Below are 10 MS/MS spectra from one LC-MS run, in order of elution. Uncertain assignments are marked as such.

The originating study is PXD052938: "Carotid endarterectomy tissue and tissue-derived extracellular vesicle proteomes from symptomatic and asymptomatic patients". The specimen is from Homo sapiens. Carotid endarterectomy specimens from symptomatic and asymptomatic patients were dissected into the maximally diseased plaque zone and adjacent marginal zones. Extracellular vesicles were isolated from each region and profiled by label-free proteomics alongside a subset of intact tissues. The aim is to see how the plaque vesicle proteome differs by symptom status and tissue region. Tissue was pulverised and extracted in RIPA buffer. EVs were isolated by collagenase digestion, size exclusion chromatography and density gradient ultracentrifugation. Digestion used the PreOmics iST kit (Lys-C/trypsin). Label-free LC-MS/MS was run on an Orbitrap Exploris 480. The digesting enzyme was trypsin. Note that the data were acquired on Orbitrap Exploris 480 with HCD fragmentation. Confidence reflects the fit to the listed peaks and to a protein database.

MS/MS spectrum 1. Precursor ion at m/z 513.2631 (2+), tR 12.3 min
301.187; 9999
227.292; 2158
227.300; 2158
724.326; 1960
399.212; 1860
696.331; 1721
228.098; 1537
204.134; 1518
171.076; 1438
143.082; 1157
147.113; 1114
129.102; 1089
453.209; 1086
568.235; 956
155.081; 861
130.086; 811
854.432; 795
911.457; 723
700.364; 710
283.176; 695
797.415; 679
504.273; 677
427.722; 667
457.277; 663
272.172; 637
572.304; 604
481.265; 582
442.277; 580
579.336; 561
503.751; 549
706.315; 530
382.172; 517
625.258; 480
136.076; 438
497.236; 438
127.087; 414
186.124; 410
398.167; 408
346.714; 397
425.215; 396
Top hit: M(ox)ADLHAVPR
Chance of being right: 0.90
Mods: oxidation on M1
Chemical formula: C43H72N14O13S
Fragment assignments: 272.172 y2 | 442.277 y4 | 579.336 y5 | 346.714 y6++ | 155.081 b2-CH4SO | 481.265 precursor-CH4SO++

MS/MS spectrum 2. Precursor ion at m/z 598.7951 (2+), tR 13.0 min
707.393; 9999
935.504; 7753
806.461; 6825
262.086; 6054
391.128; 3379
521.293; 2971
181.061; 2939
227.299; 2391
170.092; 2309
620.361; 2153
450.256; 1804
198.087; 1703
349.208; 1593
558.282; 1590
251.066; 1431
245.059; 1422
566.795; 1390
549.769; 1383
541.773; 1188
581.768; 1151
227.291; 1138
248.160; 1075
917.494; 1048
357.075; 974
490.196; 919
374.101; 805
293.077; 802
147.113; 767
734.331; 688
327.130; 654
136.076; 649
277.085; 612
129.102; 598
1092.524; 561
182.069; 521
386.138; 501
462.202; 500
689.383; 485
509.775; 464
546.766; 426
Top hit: NM(ox)EVSVATTTK
Chance of being right: 0.99
Mods: oxidation on M2
Chemical formula: C48H85N13O20S
Fragment assignments: 147.113 y1 | 248.160 y2 | 349.208 y3 | 450.256 y4 | 521.293 y5 | 620.361 y6 | 707.393 y7 | 806.461 y8 | 935.504 y9 | 541.773 y10++ | 262.086 b2 | 391.128 b3 | 490.196 b4 | 129.102 y1-H2O | 689.383 y7-H2O | 917.494 y9-H2O | 509.775 y10-CH4SO++ | 198.087 b2-CH4SO | 245.059 b2-NH3 | 327.130 b3-CH4SO | 374.101 b3-NH3 | 462.202 a4 | 566.795 precursor-CH4SO++ | 277.085 internal M(ox)E

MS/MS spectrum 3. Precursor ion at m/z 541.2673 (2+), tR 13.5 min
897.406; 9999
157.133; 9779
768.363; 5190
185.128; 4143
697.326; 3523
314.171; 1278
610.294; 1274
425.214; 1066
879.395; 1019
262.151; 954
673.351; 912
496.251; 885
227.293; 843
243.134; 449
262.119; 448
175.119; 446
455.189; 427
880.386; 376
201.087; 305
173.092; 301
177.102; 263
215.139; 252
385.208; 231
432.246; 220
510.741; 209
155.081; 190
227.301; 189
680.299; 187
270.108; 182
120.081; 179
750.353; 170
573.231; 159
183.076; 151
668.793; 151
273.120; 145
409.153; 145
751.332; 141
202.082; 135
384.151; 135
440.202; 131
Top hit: AIEASNAYSR
Chance of being right: 0.99
Mods: none
Chemical formula: C45H72N14O17
Fragment assignments: 175.119 y1 | 262.151 y2 | 425.214 y3 | 496.251 y4 | 610.294 y5 | 697.326 y6 | 768.363 y7 | 897.406 y8 | 185.128 b2 | 314.171 b3 | 385.208 b4 | 680.299 y6-NH3 | 750.353 y7-H2O | 751.332 y7-NH3 | 879.395 y8-H2O | 880.386 y8-NH3 | 440.202 y8-H2O++ | 157.133 a2 | 173.092 internal EA-CO | 183.076 internal EA-H2O | 201.087 internal EA | 202.082 internal SN | 215.139 internal IE-CO | 243.134 internal IE | 273.120 internal ASN

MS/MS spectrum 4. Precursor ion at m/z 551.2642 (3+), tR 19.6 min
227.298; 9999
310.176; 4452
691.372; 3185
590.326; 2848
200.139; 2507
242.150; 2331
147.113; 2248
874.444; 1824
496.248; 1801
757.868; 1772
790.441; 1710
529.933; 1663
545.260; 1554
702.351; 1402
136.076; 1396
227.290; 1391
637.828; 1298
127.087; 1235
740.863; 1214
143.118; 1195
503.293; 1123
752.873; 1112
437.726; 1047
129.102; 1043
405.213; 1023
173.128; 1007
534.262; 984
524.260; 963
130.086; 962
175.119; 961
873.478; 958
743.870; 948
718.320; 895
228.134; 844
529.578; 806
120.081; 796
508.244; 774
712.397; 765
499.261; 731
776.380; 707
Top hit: M(ox)TESHLM(ox)VTSQSLR
Chance of being right: 0.99
Mods: oxidation on M1 and oxidation on M7
Chemical formula: C66H114N20O25S2
Fragment assignments: 175.119 y1 | 503.293 y4 | 590.326 y5 | 691.372 y6 | 790.441 y7 | 637.828 y11++ | 702.351 y12++ | 752.873 y13++ | 873.478 y8-CH4SO | 743.870 y13-H2O++ | 529.933 precursor-CH4SO+++ | 545.260 precursor-H2O+++

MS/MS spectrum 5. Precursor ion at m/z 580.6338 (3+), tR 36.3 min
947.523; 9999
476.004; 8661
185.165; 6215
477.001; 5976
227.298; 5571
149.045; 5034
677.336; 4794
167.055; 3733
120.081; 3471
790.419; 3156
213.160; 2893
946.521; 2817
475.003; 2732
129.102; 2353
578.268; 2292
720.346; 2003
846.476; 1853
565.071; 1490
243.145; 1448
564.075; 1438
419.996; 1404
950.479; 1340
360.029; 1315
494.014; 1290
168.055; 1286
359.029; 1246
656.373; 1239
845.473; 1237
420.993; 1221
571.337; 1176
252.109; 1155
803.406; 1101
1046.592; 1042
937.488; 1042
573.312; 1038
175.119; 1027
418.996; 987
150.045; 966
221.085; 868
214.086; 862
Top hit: HNPTGAVLFM(ox)GQINKP
Chance of being right: 0.90
Mods: oxidation on M10
Chemical formula: C77H122N22O22S
Fragment assignments: 656.373 y6 | 803.406 y7 | 950.479 y8 | 252.109 b2 | 578.268 b6 | 677.336 b7 | 790.419 b8 | 937.488 b9 | 120.081 immonium F

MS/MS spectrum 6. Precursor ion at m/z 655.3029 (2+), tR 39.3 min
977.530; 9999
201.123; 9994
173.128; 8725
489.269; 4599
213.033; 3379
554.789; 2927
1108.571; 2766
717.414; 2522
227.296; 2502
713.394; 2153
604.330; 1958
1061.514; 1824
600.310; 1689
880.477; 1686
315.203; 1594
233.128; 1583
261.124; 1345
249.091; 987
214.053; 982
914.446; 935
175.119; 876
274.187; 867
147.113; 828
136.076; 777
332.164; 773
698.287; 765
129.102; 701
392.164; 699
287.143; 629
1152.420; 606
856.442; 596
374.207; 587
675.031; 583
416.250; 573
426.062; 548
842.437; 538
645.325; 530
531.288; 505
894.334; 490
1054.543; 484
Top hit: TM(ox)FSLDTYSTK
Chance of being right: 0.90
Mods: oxidation on M2
Chemical formula: C57H88N12O21S
Fragment assignments: 147.113 y1 | 914.446 y8 | 1061.514 y9 | 249.091 b2 | 129.102 y1-H2O | 136.076 immonium Y
Probable second peptide in the scan: TVMPYISTTPAK, 2+, precursor 654.85. Ions: 201.123 b2 | 315.203 y3 | 332.164 b3 | 416.250 y4 | 604.330 y6 | 717.414 y7 | 880.477 y8 | 977.530 y9 | 1108.571 y10

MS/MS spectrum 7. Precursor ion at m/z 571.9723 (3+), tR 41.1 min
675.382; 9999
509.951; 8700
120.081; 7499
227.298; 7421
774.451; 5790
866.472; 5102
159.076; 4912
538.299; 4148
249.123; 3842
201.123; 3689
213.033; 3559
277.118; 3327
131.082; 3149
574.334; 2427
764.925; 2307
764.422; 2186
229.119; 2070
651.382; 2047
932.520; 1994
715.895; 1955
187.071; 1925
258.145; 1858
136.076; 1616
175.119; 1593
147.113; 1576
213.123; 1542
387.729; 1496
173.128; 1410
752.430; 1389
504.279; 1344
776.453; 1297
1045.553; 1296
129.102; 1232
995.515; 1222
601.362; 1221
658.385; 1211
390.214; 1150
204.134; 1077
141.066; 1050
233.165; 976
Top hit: ADPDNLQALHTLHLR
Chance of being right: 0.90
Mods: none
Chemical formula: C74H120N24O23
Fragment assignments: 175.119 y1 | 776.453 y6 | 601.362 y10++ | 658.385 y11++ | 715.895 y12++ | 764.422 y13++ | 509.951 y13+++ | 187.071 b2 | 159.076 a2 | 764.925 y13++ M+1

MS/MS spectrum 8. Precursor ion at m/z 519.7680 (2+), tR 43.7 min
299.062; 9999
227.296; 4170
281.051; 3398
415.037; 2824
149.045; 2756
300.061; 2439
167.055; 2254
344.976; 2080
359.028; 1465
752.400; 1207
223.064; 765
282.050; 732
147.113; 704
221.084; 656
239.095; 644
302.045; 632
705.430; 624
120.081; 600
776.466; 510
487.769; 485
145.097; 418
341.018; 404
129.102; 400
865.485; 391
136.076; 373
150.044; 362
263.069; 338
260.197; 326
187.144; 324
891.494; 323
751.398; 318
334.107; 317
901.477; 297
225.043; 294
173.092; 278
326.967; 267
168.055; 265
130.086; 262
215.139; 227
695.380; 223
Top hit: M(ox)DAFQGILK
Chance of being right: 0.90
Mods: oxidation on M1
Chemical formula: C46H75N11O14S
Fragment assignments: 147.113 y1 | 260.197 y2 | 705.430 y6 | 776.466 y7 | 891.494 y8 | 263.069 b2 | 334.107 b3 | 129.102 y1-H2O | 130.086 y1-NH3 | 487.769 precursor-CH4SO++ | 120.081 immonium F

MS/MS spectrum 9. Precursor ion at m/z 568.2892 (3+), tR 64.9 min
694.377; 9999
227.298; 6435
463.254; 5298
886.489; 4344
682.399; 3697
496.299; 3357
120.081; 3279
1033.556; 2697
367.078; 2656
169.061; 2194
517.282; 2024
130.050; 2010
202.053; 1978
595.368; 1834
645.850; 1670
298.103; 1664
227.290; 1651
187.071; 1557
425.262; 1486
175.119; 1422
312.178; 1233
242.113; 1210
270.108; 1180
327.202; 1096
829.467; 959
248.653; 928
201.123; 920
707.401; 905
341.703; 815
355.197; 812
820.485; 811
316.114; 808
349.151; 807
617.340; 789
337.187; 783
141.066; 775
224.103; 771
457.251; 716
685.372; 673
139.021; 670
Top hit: EGEPGSLFGFSVALHR
Chance of being right: 0.99
Mods: none
Chemical formula: C77H115N21O23
Fragment assignments: 175.119 y1 | 312.178 y2 | 425.262 y3 | 496.299 y4 | 248.653 y4++ | 595.368 y5 | 682.399 y6 | 341.703 y6++ | 829.467 y7 | 886.489 y8 | 1033.556 y9 | 517.282 y9++ | 617.340 y11++ | 645.850 y12++ | 694.377 y13++ | 463.254 y13+++ | 187.071 b2 | 316.114 b3 | 685.372 y13-H2O++ | 169.061 b2-H2O | 298.103 b3-H2O | 201.123 internal SL | 224.103 internal PGS-H2O | 242.113 internal PGS | 355.197 internal PGSL | 120.081 immonium F

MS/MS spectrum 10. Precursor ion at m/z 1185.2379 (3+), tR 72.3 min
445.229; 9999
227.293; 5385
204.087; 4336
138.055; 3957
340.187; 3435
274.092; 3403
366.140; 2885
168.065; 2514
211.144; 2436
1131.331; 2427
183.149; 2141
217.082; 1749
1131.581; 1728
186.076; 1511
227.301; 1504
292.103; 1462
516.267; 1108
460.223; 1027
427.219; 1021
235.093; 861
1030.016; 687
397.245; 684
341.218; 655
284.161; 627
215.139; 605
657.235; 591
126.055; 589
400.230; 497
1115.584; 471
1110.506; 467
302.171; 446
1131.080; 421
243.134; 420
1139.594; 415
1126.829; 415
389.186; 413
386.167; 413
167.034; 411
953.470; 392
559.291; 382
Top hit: TLSLPELEQQQEQQQEQQQEQVQM(ox)LAPLES
Chance of being right: 0.60
Fragment assignments: 235.093 y2 | 445.229 y4 | 516.267 y5 | 1131.581 y10 | 215.139 b2 | 302.171 b3 | 1139.594 b10 | 217.082 y2-H2O | 427.219 y4-H2O | 284.161 b3-H2O | 397.245 b4-H2O | 340.187 internal LPE | 386.167 internal EQQ | 389.186 internal QM(ox)L | 460.223 internal QM(ox)LA